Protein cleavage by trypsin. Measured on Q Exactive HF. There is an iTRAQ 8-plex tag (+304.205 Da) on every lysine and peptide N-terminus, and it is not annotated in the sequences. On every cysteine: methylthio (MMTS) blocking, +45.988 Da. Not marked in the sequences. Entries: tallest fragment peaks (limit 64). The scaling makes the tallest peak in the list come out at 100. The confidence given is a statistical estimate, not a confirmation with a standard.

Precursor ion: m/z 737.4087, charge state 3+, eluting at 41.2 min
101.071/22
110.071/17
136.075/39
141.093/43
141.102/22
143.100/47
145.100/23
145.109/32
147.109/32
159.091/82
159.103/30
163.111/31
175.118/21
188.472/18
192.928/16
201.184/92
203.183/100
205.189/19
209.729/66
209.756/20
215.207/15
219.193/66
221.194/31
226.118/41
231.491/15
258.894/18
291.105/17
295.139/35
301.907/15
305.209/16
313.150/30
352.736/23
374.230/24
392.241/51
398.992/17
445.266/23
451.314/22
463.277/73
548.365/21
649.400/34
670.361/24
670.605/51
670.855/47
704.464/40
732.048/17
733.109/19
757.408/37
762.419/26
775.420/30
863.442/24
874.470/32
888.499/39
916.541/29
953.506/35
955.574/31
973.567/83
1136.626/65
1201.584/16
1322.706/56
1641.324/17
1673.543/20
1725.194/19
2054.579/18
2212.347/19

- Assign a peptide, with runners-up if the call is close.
  SAPQSIWYGPDRPK, probability 99%

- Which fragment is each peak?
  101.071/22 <Q immonium>
110.071/17 <?>
136.075/39 <Y immonium>
141.093/43 <?>
141.102/22 <?>
143.100/47 <?>
145.100/23 <?>
145.109/32 <?>
147.109/32 <?>
159.091/82 <W immonium>
159.103/30 <?>
163.111/31 <?>
175.118/21 <?>
188.472/18 <?>
192.928/16 <?>
201.184/92 <?>
203.183/100 <?>
205.189/19 <?>
209.729/66 <?>
209.756/20 <?>
215.207/15 <?>
219.193/66 <?>
221.194/31 <?>
226.118/41 <?>
231.491/15 <?>
258.894/18 <?>
291.105/17 <?>
295.139/35 <int(PQS-H2O)>
301.907/15 <?>
305.209/16 <cleaved tag>
313.150/30 <int(PQS)>
352.736/23 <y(3) 2+>
374.230/24 <?>
392.241/51 <b(1)>
398.992/17 <?>
445.266/23 <b(2)-H2O>
451.314/22 <y(1)>
463.277/73 <b(2)>
548.365/21 <y(2)>
649.400/34 <?>
670.361/24 <?>
670.605/51 <?>
670.855/47 <?>
704.464/40 <y(3)>
732.048/17 <?>
733.109/19 <?>
757.408/37 <b(5)-H2O>
762.419/26 <?>
775.420/30 <b(5)>
863.442/24 <?>
874.470/32 <y(12) 2+>
888.499/39 <b(6)>
916.541/29 <y(5)>
953.506/35 <?>
955.574/31 <?>
973.567/83 <y(6)>
1136.626/65 <y(7)>
1201.584/16 <?>
1322.706/56 <y(8)>
1641.324/17 <?>
1673.543/20 <?>
1725.194/19 <?>
2054.579/18 <?>
2212.347/19 <?>

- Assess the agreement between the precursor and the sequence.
  That is an error of -2.8 ppm, since the calculated m/z is 737.4108.